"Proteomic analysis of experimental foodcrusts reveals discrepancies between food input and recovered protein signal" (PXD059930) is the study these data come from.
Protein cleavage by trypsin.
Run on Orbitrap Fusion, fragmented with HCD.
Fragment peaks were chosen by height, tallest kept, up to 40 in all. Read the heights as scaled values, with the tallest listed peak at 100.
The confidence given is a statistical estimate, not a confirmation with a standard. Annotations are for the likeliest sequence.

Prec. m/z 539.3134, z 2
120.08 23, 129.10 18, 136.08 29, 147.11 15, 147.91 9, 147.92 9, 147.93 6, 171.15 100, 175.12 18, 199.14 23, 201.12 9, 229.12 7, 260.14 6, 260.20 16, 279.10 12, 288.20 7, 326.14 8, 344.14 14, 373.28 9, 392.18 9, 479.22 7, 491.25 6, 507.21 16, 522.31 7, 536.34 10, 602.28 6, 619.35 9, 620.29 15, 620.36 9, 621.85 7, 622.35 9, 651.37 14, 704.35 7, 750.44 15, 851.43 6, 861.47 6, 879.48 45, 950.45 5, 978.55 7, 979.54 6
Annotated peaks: 129.10 -> y1-H2O, 136.08 -> imm(Y), 147.11 -> y1, 171.15 -> a2, 199.14 -> b2, 201.12 -> VE-CO internal, 229.12 -> VE internal, 260.20 -> y2, 279.10 -> DY internal, 326.14 -> EVD-H2O internal, 344.14 -> EVD internal, 373.28 -> y3, 392.18 -> DYL internal, 491.25 -> VDYL internal, 507.21 -> EVDY internal, 536.34 -> y4, 651.37 -> y5, 750.44 -> y6, 861.47 -> y7-H2O, 879.48 -> y7, 978.55 -> y8
Peptide candidates: {"VVEVDYLLK": "high"}
Modifications: none | Formula: C51H84N10O15 | Theoretical neutral mass: 1076.6118 Da | Precursor mass error: +0.4 ppm | Bond coverage: 8 of 8 | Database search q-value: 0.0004 | Protein match: Chorismate mutase (BVRB_2g031500, A0A0J8FQQ9) | Position in protein: 276-284 | Observed mass: 1076.612 Da | Order not shown by the fragments: none